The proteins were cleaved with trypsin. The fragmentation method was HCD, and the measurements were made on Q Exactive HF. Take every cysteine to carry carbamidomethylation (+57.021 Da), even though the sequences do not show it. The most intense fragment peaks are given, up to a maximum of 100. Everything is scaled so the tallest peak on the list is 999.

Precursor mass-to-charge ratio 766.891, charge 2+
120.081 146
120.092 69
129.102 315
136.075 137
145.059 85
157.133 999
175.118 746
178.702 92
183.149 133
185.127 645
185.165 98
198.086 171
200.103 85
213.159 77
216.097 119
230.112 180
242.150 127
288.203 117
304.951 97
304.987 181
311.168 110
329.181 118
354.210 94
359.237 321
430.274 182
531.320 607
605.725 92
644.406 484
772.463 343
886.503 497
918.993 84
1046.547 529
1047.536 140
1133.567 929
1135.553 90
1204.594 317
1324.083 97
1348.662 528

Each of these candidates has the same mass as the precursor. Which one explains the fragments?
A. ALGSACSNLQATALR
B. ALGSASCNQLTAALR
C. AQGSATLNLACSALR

B, peptide ALGSASCNQLTAALR. The counts of b and y ions that match are 12 for A, 15 for B and 4 for C.

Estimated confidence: 0.99
Fragment assignments: y1 = 175.118, y2 = 288.203, y3 = 359.237, y4 = 430.274, y5 = 531.320, y6 = 644.406, y7 = 772.463, y8 = 886.503, y9 = 1046.547, y10 = 1133.567, y11 = 1204.594, y13 = 1348.662, b2 = 185.127, b3 = 242.150, b4 = 329.181, b4-H2O = 311.168, a2 = 157.133, GS internal = 145.059, GSA-H2O internal = 198.086, GSA internal = 216.097